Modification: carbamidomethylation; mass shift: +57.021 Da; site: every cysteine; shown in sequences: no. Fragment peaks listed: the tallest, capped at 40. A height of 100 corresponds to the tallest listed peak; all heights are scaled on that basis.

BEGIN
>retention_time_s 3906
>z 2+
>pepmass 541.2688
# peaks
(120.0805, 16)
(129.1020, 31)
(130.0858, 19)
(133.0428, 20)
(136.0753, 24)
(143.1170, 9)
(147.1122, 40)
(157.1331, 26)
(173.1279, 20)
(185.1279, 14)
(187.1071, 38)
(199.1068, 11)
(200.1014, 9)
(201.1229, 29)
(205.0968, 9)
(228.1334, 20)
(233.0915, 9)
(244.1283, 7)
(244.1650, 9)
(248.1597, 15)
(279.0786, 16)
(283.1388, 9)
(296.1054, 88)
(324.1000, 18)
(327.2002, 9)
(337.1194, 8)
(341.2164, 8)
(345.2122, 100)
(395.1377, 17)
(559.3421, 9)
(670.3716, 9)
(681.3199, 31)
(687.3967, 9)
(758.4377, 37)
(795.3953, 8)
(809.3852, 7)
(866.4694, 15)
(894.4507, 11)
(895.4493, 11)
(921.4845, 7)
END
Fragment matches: y(1) +K at 147.1122 | y(2) +T at 248.1597 | y(3) +P at 345.2122 | y(5) +TI at 559.3421 | y(6) +Q at 687.3967 | y(7) +A at 758.4377 | b(2) +CY at 324.1000 | b(3) +A at 395.1377 | y(1)-H2O at 129.1020 | y(1)-NH3 at 130.0858 | y(3)-H2O at 327.2002 | y(6)-NH3 at 670.3716 | a(1) at 133.0428 | a(2) at 296.1054 | int. PT at 199.1068 | int. AQ at 200.1014 | Imm-Y at 136.0753
Proposed peptide: CYAQTIPTK
Reliability: very high
Modified residues: only the fixed ones; Error: -4.0 ppm; Explained intensity: 58%; Bonds covered: 6 of 8; Source protein: Methylglutaconyl-CoA hydratase, mitochondrial (AUH, Q13825); Location: 311-319; Organism: Homo sapiens; Neutral mass: 1080.523 Da

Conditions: The sample was obtained from Homo sapiens. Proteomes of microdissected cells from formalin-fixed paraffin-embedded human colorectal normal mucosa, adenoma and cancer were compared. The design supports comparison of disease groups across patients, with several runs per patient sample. Sample details: material: colorectal tissue, microdissected cells (FFPE); clinical group: normal mucosa. Ion dissociation was performed by HCD.